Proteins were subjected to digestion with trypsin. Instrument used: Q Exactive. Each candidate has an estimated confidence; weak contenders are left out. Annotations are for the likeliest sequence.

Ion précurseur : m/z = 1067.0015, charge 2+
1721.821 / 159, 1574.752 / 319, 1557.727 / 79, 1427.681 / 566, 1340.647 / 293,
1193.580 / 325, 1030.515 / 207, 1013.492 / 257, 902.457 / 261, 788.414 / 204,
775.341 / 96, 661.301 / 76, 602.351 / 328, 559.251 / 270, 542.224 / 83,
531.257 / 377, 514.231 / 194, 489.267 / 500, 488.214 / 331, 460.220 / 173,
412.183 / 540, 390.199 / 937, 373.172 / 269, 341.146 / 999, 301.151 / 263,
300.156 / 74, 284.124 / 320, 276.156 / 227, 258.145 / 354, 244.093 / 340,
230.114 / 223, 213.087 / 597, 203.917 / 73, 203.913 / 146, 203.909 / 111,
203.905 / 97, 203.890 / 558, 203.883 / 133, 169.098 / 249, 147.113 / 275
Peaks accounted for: -
Ranking: none found
Neutral mass: 2131.988 Da